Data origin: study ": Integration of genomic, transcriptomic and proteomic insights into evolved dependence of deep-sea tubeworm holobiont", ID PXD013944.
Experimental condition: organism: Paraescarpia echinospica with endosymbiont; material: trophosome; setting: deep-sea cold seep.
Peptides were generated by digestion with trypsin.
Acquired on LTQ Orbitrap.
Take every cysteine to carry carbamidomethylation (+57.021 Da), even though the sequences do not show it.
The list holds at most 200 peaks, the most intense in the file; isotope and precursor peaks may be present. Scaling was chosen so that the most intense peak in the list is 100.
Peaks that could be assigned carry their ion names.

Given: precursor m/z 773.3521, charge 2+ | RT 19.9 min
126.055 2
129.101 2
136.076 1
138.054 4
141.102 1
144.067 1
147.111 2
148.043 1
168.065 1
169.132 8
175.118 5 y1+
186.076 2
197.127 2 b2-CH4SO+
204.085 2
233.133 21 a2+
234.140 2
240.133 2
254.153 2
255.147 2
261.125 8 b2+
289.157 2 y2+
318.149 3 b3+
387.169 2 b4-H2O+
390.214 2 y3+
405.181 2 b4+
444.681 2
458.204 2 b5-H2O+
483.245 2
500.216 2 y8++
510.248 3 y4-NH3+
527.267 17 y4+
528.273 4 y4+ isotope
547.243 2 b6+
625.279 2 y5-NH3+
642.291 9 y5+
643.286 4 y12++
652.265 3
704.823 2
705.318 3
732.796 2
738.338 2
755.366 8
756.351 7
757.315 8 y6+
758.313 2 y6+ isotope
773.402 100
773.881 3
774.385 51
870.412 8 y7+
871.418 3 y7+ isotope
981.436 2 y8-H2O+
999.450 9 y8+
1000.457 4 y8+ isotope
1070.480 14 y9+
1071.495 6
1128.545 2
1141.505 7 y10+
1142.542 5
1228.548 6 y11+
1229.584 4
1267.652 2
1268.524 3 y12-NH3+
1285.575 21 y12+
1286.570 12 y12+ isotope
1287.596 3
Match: M(ox)IGSAAEIDDHTNR (0.99)
Elemental formula: C61H100N20O25S | Share of listed intensity explained: 44% | Order not shown by the fragments: M1-I2